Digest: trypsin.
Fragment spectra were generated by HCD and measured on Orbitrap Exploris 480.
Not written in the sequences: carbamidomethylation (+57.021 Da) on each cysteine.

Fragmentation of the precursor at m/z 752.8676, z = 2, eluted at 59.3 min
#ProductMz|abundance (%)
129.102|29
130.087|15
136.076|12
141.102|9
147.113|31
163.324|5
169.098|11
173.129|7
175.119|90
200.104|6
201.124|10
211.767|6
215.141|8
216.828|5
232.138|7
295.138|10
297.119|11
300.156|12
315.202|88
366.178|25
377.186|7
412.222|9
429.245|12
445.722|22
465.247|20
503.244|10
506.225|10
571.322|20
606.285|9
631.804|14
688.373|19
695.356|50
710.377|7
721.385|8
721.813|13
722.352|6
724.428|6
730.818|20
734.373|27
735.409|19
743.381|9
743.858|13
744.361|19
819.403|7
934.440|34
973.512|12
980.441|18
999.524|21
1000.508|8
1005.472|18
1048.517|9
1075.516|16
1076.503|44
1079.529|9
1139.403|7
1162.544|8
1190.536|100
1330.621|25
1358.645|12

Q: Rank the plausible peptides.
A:
1) DIRFESADAANPAK - 90%

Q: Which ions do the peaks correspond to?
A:
m/z 129.10: y1-H2O+
m/z 130.09: y1-NH3+
m/z 141.10: int. PA-CO
m/z 147.11: y1+
m/z 169.10: int. PA
m/z 201.12: a2+
m/z 315.20: y3+
m/z 412.22: y4-NH3+
m/z 429.25: y4+
m/z 503.24: b9++
m/z 571.32: y6+
m/z 695.36: y13++
m/z 743.86: precursor-H2O++
m/z 744.36: precursor-NH3++
m/z 819.40: b7+
m/z 934.44: b8+
m/z 1005.47: b9+
m/z 1076.50: b10+
m/z 1190.54: b11+
m/z 1358.65: b13+